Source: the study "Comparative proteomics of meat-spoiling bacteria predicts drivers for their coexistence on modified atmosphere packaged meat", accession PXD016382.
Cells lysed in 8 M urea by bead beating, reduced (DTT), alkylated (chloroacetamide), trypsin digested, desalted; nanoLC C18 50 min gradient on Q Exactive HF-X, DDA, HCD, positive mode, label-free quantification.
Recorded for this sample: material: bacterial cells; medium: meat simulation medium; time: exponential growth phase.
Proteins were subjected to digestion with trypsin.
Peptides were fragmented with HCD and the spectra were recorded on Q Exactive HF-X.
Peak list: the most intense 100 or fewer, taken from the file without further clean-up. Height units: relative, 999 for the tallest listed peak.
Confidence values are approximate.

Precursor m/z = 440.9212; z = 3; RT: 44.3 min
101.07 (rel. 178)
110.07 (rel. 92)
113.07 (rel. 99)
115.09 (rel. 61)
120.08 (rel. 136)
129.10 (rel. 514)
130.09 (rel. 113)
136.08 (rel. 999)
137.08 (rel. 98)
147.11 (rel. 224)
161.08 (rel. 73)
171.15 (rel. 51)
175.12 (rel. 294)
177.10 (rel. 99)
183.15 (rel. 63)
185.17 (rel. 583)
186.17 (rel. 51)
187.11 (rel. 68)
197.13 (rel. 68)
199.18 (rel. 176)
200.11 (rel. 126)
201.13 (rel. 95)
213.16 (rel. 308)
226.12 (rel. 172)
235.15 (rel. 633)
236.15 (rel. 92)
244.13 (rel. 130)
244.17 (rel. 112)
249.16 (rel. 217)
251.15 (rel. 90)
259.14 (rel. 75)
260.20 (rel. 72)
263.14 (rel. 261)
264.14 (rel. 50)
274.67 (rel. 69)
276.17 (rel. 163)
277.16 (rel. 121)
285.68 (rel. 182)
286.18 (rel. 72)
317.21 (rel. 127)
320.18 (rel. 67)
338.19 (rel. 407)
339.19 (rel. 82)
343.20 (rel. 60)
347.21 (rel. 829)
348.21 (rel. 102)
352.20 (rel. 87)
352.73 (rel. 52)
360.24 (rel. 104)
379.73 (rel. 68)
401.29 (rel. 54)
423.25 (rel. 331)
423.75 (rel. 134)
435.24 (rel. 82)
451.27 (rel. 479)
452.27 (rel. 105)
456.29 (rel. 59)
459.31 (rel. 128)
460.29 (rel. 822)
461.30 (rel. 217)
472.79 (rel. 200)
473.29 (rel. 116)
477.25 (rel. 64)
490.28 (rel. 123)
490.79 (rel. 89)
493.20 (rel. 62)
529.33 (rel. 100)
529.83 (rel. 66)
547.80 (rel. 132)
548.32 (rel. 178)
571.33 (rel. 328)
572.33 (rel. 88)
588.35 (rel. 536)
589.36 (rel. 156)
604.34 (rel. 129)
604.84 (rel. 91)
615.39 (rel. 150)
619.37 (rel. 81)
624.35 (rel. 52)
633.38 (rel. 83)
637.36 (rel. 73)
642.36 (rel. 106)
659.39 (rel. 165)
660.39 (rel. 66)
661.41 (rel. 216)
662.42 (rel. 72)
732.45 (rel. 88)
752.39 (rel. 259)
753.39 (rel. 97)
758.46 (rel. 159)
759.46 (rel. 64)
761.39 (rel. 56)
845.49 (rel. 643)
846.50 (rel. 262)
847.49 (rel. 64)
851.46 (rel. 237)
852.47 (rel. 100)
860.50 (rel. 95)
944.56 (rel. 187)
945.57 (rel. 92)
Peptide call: ILDKVDVDYIK
ID confidence: probable, 90%
Modified residues: none
Calculated mass: 1319.7337 Da
Precursor neutral mass: 1319.742 Da
Identified fragments: y1 +K = 147.11, y2 +I = 260.20, y5 +VDY = 637.36, y6 +D = 752.39, y7 +V = 851.46, y8^2 +K = 490.28, y9^2 +D = 547.80, y10^2 +L = 604.34, y1-H2O = 129.10, y1-NH3 = 130.09, a2 = 199.18, Imm-Y = 136.08, Imm-Y+i = 137.08, y8^2+i = 490.79, y10^2+i = 604.84, y6+i = 753.39
Likely also present: VYIVSGLEVGKR, 3+, precursor 440.60. Ions: y1 = 175.12, b2 = 263.14, y3 = 360.24, y4 = 459.31, y5 = 588.35, y7 = 758.46, y8 = 845.49, y9 = 944.56